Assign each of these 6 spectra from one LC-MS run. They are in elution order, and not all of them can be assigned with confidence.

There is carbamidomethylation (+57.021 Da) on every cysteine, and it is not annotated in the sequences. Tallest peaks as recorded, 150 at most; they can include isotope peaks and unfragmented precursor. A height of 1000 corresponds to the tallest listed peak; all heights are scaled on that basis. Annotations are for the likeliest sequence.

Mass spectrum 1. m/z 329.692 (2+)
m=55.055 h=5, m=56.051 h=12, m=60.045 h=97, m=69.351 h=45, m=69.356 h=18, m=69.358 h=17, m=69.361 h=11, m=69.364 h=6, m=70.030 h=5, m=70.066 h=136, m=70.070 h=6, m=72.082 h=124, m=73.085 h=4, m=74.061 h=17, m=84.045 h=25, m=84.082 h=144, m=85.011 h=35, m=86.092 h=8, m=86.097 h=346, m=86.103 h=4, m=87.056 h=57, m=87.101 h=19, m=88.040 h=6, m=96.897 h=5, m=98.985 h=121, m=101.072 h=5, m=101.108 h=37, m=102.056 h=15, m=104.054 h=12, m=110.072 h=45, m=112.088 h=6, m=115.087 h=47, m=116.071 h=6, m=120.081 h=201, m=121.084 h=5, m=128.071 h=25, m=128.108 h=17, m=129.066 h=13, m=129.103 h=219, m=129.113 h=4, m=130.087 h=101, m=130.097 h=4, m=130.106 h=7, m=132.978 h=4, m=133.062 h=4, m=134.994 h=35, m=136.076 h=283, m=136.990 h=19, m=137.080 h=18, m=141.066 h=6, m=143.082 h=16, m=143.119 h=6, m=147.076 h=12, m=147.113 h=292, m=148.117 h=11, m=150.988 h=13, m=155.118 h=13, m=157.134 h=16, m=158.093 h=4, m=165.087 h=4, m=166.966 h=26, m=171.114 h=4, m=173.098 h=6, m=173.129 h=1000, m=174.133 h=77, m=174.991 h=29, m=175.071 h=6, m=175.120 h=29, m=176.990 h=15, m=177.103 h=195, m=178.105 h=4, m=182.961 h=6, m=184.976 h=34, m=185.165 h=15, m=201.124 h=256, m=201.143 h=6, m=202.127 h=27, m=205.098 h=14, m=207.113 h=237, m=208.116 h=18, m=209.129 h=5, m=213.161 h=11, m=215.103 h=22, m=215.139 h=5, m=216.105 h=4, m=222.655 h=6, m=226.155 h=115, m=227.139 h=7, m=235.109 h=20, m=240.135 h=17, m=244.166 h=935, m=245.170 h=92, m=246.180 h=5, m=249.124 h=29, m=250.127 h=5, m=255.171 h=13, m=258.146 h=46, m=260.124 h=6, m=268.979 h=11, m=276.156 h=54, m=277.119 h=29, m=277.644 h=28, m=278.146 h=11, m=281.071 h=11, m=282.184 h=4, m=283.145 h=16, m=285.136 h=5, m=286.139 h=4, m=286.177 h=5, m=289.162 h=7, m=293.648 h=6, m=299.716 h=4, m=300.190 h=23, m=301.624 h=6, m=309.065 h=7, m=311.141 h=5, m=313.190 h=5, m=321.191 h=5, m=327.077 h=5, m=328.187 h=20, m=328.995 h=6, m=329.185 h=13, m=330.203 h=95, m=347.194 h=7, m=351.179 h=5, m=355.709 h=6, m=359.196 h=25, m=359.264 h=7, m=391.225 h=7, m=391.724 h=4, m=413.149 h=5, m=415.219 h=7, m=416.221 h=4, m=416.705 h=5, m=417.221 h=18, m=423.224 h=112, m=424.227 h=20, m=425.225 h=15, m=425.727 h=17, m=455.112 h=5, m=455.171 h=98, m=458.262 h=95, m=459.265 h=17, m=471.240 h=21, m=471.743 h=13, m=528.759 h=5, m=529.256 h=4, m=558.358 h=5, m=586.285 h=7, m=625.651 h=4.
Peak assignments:
- a2, 173.129
- b2, 201.124
- immonium P, 70.066
- immonium V, 72.082
- y5, 458.262
- a2 M+1, 174.133
- b2 M+1, 202.127
- y5 M+1, 459.265
- a1, 74.061
- y1-H2O, 102.056
- immonium V M+1, 73.085
First choice: TVPAVAT (long shot, 35%); alternatively none of these (likely, 65%)

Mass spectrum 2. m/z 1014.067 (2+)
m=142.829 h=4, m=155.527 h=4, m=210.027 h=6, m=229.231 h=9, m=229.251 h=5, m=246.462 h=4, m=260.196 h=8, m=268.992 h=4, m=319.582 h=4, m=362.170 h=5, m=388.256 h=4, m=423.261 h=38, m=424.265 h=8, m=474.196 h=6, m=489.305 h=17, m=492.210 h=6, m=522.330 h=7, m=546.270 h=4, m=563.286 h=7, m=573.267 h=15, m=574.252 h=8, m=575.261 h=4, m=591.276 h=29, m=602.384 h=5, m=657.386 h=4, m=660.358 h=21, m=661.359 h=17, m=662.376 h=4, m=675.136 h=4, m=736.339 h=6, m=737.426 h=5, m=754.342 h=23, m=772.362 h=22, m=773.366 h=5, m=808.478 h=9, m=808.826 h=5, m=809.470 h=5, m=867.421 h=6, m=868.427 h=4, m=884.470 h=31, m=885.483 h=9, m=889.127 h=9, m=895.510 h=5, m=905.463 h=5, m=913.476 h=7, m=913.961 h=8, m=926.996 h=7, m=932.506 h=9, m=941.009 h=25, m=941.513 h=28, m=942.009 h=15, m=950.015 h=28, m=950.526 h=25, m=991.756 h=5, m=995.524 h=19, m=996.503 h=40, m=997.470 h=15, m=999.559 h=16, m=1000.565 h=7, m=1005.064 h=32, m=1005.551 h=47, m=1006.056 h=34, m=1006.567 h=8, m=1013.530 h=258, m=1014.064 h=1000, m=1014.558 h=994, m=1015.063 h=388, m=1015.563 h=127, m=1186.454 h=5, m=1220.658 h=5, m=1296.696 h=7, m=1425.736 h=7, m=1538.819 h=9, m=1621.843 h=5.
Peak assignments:
- precursor++, 1014.064
- precursor++ M+1, 1014.558
- precursor++ M+2, 1015.063
- precursor++ M+3, 1015.563
- precursor-NH3++, 1005.551
- precursor-NH3++ M+1, 1006.056
- precursor-H2O++, 1005.064
- b17++, 884.470
- b18++ M+1, 941.513
- b18++, 941.009
- y4, 489.305
- b18++ M+2, 942.009
- b15, 1538.819
- b8, 808.478
- b18-NH3++, 932.506
- y2, 260.196
- b14, 1425.736
- b13, 1296.696
- b16-H2O, 1621.843
- b9, 895.510
- y5, 602.384
- y3, 388.256
First choice: LRAAGPLESSGKEEITQLK (very likely, 90%)
Modifications: none; Cleavages seen: 8 of 18; Organism: Mus musculus; Stretches of unproven order: L1-E8, S10-E13

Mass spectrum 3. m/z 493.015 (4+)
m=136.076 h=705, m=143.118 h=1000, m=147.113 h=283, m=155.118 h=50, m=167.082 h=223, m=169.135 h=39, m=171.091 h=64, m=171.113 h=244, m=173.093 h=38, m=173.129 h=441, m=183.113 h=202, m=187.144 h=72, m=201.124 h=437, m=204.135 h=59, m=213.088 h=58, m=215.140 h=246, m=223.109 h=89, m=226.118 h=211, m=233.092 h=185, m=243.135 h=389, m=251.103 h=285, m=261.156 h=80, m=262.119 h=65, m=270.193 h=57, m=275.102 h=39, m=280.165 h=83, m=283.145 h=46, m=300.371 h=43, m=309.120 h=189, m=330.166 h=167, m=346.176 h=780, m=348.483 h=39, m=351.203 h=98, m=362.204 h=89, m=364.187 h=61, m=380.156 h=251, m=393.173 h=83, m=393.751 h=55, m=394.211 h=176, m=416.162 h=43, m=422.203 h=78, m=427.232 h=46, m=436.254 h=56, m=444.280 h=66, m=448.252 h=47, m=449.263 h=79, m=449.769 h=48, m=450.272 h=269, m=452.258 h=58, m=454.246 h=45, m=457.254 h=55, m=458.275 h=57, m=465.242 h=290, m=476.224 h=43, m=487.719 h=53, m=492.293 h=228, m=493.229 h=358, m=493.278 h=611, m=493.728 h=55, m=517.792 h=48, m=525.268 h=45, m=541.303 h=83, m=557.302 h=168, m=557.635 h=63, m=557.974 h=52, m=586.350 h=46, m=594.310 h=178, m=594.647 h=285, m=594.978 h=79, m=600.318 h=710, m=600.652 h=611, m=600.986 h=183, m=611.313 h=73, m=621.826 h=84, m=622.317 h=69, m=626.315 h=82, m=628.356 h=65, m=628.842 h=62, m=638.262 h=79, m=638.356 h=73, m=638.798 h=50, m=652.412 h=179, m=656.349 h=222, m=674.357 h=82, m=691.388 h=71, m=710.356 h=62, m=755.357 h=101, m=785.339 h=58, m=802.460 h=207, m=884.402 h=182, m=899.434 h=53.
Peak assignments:
- a2, 143.118
- y15+++, 600.318
- immonium Y, 136.076
- y15+++ M+1, 600.652
- y1, 147.113
- b2, 171.113
- b6-H2O, 656.349
- y15+++ M+2, 600.986
- y7, 884.402
- y14+++, 557.302
- y6, 755.357
- y3, 362.204
- y5, 626.315
- b6, 674.357
- y2, 261.156
- y14+++ M+1, 557.635
- y14+++ M+2, 557.974
- y4, 525.268
- y3-NH3++, 173.093
First choice: GLEAFRGLKLEETYTNK (near certain, 99%)
Modifications: none; Cleavages seen: 10 of 16; Organism: Mus musculus; Stretches of unproven order: G1-L2, A4-R6, G7-L10

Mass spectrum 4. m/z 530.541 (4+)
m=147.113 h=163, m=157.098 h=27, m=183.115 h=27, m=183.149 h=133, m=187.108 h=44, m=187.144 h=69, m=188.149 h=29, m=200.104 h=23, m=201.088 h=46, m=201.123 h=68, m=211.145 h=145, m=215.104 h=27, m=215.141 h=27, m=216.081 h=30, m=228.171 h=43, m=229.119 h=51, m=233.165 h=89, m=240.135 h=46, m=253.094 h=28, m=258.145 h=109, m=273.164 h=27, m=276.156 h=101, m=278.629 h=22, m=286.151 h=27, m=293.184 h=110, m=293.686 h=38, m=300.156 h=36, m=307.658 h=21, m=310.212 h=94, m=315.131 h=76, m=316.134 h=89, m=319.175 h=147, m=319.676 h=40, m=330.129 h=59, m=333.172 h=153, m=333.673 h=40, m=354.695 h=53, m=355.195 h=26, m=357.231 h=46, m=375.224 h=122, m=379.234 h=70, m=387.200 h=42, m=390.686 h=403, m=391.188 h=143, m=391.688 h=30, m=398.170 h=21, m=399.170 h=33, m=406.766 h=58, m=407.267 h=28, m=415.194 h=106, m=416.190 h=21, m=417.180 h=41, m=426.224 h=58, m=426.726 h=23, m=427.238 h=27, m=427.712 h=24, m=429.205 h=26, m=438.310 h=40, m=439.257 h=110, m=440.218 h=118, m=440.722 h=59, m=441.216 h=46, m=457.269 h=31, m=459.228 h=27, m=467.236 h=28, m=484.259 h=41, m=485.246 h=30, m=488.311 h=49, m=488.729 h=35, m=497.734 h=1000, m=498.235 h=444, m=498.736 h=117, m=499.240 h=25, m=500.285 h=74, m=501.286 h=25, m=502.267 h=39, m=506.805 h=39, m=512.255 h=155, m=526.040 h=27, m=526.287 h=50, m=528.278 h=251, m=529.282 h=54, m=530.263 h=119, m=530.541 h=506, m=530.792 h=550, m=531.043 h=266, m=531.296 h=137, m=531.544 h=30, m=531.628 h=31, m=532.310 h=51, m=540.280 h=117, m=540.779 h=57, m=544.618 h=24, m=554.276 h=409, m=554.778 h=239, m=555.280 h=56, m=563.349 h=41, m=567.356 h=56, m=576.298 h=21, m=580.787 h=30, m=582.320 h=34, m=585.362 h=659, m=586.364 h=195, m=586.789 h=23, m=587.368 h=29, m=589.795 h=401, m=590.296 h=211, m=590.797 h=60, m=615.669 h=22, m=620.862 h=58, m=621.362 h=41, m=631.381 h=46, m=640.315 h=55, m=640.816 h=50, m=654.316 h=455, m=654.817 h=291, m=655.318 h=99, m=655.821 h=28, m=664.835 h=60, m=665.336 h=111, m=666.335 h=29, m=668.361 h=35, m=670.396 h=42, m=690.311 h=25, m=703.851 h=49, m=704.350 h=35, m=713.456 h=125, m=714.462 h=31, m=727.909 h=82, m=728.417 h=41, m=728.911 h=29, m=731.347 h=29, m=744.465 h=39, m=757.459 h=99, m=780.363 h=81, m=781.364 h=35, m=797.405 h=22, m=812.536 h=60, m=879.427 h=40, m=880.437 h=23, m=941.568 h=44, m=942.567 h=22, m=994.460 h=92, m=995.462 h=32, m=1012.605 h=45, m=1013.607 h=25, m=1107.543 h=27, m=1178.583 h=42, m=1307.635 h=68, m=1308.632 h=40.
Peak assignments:
- b8++, 497.734
- y5, 585.362
- precursor++++ M+1, 530.792
- precursor++++, 530.541
- b11++, 654.316
- b8++ M+1, 498.235
- b9++, 554.276
- b6++, 390.686
- b10++, 589.795
- b11++ M+1, 654.817
- precursor++++ M+2, 531.043
- b4, 528.278
- b9++ M+1, 554.778
- b10++ M+1, 590.296
- y5 M+1, 586.364
- y1, 147.113
- b5++, 333.172
- internal-PL, 211.145
- b6++ M+1, 391.188
- precursor++++ M+3, 531.296
- internal-PL-CO, 183.149
- y6, 713.456
- y3, 375.224
- b7++, 440.218
- b8++ M+2, 498.736
- b5, 665.336
- y5++, 293.184
- internal-PLVE, 439.257
- y2-H2O, 258.145
- b3, 415.194
- y2, 276.156
- b11++ M+2, 655.318
- internal-PLV, 310.212
- b8, 994.460
- y13++, 727.909
- b6, 780.363
- a4, 500.285
- b11, 1307.635
- internal-DL-CO, 201.123
- b10++ M+2, 590.797
- internal-DVD, 330.129
- b7++ M+1, 440.722
- y7++, 406.766
- y11++, 620.862
- y5-H2O, 567.356
- b9++ M+2, 555.280
- b4 M+1, 529.282
- internal-DL, 229.119
- precursor-NH3++++, 526.287
- b12++, 703.851
- y4, 488.311
- internal-AE, 201.088
- y6++, 357.231
- y9, 1012.605
- internal-DV-CO, 187.108
- y8, 941.568
- internal-VK, 228.171
- b10, 1178.583
- a3, 387.200
- y12++, 670.396
- y10++, 563.349
- y11++ M+1, 621.362
- y13++ M+1, 728.417
- b5++ M+1, 333.673
- b7, 879.427
- internal-VKPL, 438.310
- b11 M+1, 1308.632
- y9++, 506.805
- y5++ M+1, 293.686
- internal-DLA, 300.156
- b12++ M+1, 704.350
- b6 M+1, 781.364
- b8-H2O++, 488.729
- b8 M+1, 995.462
- y6 M+1, 714.462
- b6++ M+2, 391.688
- b10-H2O++, 580.787
- y5 M+2, 587.368
- b5 M+1, 666.335
- b11++ M+3, 655.821
- internal-HD, 253.094
- y7++ M+1, 407.267
- b9, 1107.543
- precursor-H2O++++, 526.040
- b2, 286.151
- internal-DV, 215.104
- b8++ M+3, 499.240
- y9 M+1, 1013.607
- a4 M+1, 501.286
- b14+++, 544.618
- b7 M+1, 880.437
- y8 M+1, 942.567
- b3-NH3, 398.170
First choice: (ac)-SRELHDVDLAEVKPLVEK (near certain, 99%)
Modifications: acetylation on the N-terminus; Cleavages seen: 16 of 17; Organism: Mus musculus; Stretches of unproven order: S1-R2

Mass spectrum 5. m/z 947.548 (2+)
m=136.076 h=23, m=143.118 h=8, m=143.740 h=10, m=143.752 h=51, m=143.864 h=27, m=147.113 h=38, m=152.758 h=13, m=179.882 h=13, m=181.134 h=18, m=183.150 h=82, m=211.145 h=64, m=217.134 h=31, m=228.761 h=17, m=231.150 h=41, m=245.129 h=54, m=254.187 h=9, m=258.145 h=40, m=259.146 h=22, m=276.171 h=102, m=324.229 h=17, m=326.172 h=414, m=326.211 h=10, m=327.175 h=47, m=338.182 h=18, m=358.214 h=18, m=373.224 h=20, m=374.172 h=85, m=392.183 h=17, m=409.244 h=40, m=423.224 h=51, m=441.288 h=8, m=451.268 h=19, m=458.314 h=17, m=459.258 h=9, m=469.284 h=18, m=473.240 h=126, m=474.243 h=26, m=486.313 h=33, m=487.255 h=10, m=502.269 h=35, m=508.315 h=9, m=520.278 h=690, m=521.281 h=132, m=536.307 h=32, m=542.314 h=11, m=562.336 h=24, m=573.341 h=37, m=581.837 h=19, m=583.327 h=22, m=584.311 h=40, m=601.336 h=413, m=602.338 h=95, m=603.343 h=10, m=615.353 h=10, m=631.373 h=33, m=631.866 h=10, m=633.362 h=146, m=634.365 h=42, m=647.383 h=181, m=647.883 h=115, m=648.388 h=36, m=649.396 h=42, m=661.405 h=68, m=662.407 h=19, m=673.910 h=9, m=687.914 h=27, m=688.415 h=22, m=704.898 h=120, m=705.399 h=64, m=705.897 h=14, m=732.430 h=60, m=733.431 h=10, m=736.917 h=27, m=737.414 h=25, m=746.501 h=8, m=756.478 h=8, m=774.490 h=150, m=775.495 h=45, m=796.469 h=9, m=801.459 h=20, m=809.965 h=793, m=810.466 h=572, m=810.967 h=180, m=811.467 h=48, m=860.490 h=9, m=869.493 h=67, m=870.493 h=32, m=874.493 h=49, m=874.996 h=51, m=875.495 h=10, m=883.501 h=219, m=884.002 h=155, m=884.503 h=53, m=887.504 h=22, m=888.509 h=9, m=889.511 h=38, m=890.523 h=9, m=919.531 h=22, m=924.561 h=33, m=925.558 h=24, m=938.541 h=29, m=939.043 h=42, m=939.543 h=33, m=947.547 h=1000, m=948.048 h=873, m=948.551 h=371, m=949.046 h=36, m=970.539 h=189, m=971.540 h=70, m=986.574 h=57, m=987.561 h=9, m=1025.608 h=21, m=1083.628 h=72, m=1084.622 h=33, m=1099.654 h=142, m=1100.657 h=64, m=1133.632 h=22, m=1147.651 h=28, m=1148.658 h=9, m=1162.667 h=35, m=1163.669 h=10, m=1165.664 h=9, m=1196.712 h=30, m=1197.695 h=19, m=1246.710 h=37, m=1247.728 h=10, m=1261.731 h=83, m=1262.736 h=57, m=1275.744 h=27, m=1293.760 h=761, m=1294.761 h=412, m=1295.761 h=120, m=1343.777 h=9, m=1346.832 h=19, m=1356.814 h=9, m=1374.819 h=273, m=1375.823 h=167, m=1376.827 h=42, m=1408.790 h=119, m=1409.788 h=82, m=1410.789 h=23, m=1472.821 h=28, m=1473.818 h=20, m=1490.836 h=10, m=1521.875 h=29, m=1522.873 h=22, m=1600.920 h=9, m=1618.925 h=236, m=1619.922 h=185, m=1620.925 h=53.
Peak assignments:
- precursor++, 947.547
- precursor++ M+1, 948.048
- b14++, 809.965
- y11, 1293.760
- y4, 520.278
- b14++ M+1, 810.466
- internal-PLD, 326.172
- b5, 601.336
- y11 M+1, 1294.761
- precursor++ M+2, 948.551
- b12, 1374.819
- b14, 1618.925
- y15++, 883.501
- y8, 970.539
- b14 M+1, 1619.922
- y11++, 647.383
- b14++ M+2, 810.967
- b12 M+1, 1375.823
- y15++ M+1, 884.002
- y5, 633.362
- y4 M+1, 521.281
- internal-FPLD, 473.240
- y11 M+2, 1295.761
- y12++, 704.898
- y12, 1408.790
- y11++ M+1, 647.883
- b2, 276.171
- b5 M+1, 602.338
- internal-PFE, 374.172
- b11, 1261.731
- internal-PL-CO, 183.150
- y12 M+1, 1409.788
- y9, 1083.628
- y8 M+1, 971.540
- internal-PLITHV, 661.405
- y7, 869.493
- internal-PL, 211.145
- y12++ M+1, 705.399
- y6, 732.430
- b11 M+1, 1262.736
- internal-FP, 245.129
- y15++ M+2, 884.503
- b14 M+2, 1620.925
- b15++ M+1, 874.996
- y3, 423.224
- b15++, 874.493
- b14++ M+3, 811.467
- internal-PLD M+1, 327.175
- internal-PLDPLI, 649.396
- precursor-NH3++, 939.043
- b12 M+2, 1376.827
- y5 M+1, 634.365
- y2-H2O, 258.145
- b5-NH3, 584.311
- y1, 147.113
- a5, 573.341
- precursor++ M+3, 949.046
- y11++ M+2, 648.388
- b10, 1162.667
- y4-H2O, 502.269
- b11++, 631.373
- b8, 924.561
- y9 M+1, 1084.622
- b4, 486.313
- precursor-NH3++ M+1, 939.543
- y7 M+1, 870.493
- internal-PLDPL, 536.307
- internal-FP-CO, 217.134
- y10, 1196.712
- y13, 1521.875
- precursor-H2O++, 938.541
- b12++, 687.914
- y11-H2O, 1275.744
- internal-FPLD M+1, 474.243
- internal-PLITH, 562.336
- b8 M+1, 925.558
- y12 M+2, 1410.789
- b12++ M+1, 688.415
- b5-H2O, 583.327
- y13 M+1, 1522.873
- b9, 1025.608
- b14-NH3++, 801.459
- b3, 373.224
- b10++, 581.837
- a12, 1346.832
- internal-PLITHV M+1, 662.407
- internal-ITHV, 451.268
- internal-FPL, 358.214
- b4-NH3, 469.284
- internal-THV, 338.182
- internal-PLI, 324.229
- a4, 458.314
- y12++ M+2, 705.897
- y9++, 542.314
- b10 M+1, 1163.669
- internal-LPFE, 487.255
- b15++ M+2, 875.495
- y6 M+1, 733.431
- b5 M+2, 603.343
- y5-H2O, 615.353
- b14-H2O, 1600.920
- b12-H2O, 1356.814
First choice: KFPLDPLITHVLPFEK (near certain, 99%)
Modifications: none; Cleavages seen: 15 of 15; Organism: Mus musculus; Stretches of unproven order: none

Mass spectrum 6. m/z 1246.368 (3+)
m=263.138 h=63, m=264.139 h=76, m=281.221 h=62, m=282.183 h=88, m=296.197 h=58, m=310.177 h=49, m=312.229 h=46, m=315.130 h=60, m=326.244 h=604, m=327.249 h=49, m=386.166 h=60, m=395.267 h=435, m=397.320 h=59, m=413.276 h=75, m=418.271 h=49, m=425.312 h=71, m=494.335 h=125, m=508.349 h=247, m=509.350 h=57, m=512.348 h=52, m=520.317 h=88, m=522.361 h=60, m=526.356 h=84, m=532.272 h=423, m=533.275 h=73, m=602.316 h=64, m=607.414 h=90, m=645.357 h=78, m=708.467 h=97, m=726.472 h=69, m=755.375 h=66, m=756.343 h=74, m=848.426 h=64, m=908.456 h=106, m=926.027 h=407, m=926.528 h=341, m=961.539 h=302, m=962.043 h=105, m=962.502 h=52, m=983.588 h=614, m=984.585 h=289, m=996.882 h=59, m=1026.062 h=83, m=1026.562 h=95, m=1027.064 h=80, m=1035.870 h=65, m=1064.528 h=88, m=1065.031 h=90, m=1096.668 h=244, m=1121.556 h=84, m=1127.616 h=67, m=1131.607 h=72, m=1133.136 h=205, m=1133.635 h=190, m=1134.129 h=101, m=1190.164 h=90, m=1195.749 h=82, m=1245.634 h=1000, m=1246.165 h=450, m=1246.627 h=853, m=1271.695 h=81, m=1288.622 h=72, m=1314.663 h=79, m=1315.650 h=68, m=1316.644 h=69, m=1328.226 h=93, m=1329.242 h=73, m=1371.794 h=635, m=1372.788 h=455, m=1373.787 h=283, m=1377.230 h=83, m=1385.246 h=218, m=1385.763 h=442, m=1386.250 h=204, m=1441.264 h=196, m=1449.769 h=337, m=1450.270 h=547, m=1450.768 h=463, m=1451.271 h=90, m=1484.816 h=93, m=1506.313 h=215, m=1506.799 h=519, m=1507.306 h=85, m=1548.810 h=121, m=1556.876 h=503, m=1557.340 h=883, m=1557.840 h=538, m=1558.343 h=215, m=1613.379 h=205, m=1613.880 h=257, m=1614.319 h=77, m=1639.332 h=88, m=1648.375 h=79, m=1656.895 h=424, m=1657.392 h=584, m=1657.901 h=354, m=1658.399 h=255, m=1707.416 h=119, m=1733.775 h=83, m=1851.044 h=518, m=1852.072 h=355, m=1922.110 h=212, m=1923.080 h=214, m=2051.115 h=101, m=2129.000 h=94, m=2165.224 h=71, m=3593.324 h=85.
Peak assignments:
- y9, 983.588
- b3, 326.244
- y30++ M+1, 1657.392
- y26++ M+1, 1450.270
- y17, 1851.044
- b14-NH3, 1556.876
- y26++ M+2, 1450.768
- y30++, 1656.895
- y5, 532.272
- y17++, 926.027
- y30++ M+2, 1657.901
- y17++ M+1, 926.528
- y26++, 1449.769
- y18++, 961.539
- y9 M+1, 984.585
- y29++ M+1, 1613.880
- y30++ M+3, 1658.399
- y10, 1096.668
- y25++, 1385.246
- y27++, 1506.313
- y29++, 1613.379
- y21++, 1133.136
- y26-NH3++, 1441.264
- y21++ M+1, 1133.635
- b5-H2O, 494.335
- y18++ M+1, 962.043
- y21++ M+2, 1134.129
- y19, 2051.115
- b7-H2O, 708.467
- y19++ M+1, 1026.562
- y24++, 1328.226
- b6-H2O, 607.414
- y26++ M+3, 1451.271
- y19++, 1026.062
- y11, 1195.749
- y19++ M+2, 1027.064
- y30-NH3++, 1648.375
- y6, 645.357
- internal-LVSI, 413.276
- y5 M+1, 533.275
- b4, 425.312
- b7, 726.472
- internal-PSSN, 386.166
- a4, 397.320
- b5, 512.348
- b3 M+1, 327.249
- internal-VLV, 312.229
First choice: LVLVSITLENNYLTLEAPGMEQIVLPIKLPSSNK (very likely, 90%)
Modifications: none; Cleavages seen: 16 of 33; Organism: Mus musculus; Stretches of unproven order: L1-L3, I6-T7, N11-L13, T14-L15, P18-I23, P26-K28, P30-K34

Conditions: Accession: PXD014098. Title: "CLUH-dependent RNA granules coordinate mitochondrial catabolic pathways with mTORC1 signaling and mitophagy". Material from Mus musculus was analysed. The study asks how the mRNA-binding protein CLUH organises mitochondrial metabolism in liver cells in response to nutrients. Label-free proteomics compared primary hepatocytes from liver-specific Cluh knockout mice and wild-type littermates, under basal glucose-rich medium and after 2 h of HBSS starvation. Experimental condition: material: primary hepatocytes; genotype: liver-specific Cluh knockout. The digesting enzyme was trypsin. Tandem mass spectra were obtained on Q Exactive by means of HCD fragmentation.